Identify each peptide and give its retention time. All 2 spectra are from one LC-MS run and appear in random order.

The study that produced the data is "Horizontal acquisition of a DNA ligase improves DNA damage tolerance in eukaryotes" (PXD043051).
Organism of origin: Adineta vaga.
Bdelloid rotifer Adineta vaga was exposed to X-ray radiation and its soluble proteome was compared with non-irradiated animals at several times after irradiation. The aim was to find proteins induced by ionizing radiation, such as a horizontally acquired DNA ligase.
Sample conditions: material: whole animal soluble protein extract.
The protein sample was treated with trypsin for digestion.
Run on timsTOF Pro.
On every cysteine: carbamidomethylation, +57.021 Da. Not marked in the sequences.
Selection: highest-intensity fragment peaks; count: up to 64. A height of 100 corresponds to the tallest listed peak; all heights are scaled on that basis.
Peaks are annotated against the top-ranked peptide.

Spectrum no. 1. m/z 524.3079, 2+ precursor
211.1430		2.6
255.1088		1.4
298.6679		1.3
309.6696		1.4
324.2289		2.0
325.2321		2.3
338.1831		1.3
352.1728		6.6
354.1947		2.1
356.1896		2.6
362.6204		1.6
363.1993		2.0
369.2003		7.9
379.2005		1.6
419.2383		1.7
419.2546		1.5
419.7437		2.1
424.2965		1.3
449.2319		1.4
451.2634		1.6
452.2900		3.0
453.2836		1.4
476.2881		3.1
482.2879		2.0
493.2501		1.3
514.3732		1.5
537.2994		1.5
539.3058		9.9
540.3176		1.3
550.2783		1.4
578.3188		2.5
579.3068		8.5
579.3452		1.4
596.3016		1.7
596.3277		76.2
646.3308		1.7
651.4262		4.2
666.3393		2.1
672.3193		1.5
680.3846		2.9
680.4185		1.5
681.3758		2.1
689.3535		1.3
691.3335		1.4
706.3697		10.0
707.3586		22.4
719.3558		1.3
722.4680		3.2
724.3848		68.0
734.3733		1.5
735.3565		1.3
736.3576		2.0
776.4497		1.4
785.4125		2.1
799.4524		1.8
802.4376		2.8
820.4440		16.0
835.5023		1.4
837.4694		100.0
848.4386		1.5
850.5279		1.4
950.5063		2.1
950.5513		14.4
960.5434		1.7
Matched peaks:
m/z 369.20: y3
m/z 482.29: y4
m/z 539.31: y5
m/z 596.33: y6
m/z 298.67: y6++
m/z 724.38: y7
m/z 837.47: y8
m/z 419.24: y8++
m/z 950.55: y9
m/z 211.14: b2
m/z 324.23: b3
m/z 452.29: b4
m/z 352.17: y3-NH3
m/z 579.31: y6-NH3
m/z 707.36: y7-NH3
m/z 820.44: y8-NH3
m/z 799.45: b8-NH3
Sequence: PILQGGIHGR (99%)
RT: 15.3 min

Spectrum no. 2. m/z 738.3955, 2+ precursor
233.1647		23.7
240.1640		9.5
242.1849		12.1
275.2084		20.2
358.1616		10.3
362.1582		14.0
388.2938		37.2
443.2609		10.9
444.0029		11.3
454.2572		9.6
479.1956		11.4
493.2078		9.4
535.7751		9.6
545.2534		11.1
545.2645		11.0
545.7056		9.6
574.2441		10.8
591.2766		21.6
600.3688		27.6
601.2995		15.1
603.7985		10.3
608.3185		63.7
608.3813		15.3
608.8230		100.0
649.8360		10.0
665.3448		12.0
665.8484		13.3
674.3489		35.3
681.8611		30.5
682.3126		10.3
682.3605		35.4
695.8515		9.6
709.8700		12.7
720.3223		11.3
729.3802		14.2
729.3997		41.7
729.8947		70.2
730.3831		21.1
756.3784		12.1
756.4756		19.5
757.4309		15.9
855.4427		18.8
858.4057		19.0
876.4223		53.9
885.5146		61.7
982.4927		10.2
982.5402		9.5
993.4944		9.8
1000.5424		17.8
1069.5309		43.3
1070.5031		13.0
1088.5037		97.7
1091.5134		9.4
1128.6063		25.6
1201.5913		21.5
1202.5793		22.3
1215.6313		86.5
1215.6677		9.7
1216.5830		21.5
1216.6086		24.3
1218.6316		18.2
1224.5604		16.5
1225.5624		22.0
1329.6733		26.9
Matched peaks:
m/z 275.21: y2
m/z 388.29: y3
m/z 600.37: y5
m/z 756.48: y6
m/z 885.51: y7
m/z 443.26: y7++
m/z 1000.54: y8
m/z 1128.61: y9
m/z 1215.63: y10
m/z 608.32: y10++
m/z 681.86: y11++
m/z 591.28: b5
m/z 720.32: b6
m/z 876.42: b7
m/z 1088.50: b9
m/z 1201.59: b10
m/z 601.30: b10++
m/z 1329.67: b11
m/z 665.34: b11++
m/z 982.54: y8-H2O
m/z 574.24: b5-NH3
m/z 858.41: b7-H2O
m/z 1070.50: b9-H2O
m/z 233.16: a2
m/z 729.40: p-H2O++
m/z 729.89: p-NH3++
m/z 242.18: internal IK
m/z 665.85: b11++ M+1
m/z 682.36: y11++ M+1
Sequence: LFSQDERPDIKK (99%)
RT: 22.2 min